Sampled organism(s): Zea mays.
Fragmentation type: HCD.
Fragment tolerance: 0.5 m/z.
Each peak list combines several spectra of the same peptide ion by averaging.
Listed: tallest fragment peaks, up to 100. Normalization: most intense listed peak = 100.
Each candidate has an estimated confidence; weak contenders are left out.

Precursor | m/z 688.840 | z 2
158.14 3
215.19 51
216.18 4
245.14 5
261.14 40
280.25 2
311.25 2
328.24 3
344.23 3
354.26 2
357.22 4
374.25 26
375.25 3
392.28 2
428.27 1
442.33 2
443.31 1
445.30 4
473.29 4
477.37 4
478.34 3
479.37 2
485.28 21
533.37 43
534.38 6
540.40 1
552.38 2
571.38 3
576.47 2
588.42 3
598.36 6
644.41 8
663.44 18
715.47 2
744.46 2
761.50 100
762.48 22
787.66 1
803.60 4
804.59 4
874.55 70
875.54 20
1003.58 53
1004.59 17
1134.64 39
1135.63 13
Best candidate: ELMELVEAASER 99%
Modified residues: none
Annotation: 533.37 [y5]; 761.50 [y7]; 874.55 [y8]; 1003.58 [y9]; 1134.64 [y10]; 374.25 [b3]; 715.47 [b6]; 158.14 [y1-17]; 445.30 [y4-17]; 644.41 [y6-18]; 744.46 [y7-17]; 357.22 [b3-17]; 485.28 [b4-18]; 598.36 [b5-18]; 215.19 [a2]; 588.42 [a5]; 375.25 [b3 isotope]; 534.38 [y5 isotope]; 762.48 [y7 isotope]; 875.54 [y8 isotope]; 1004.59 [y9 isotope]; 1135.63 [y10 isotope]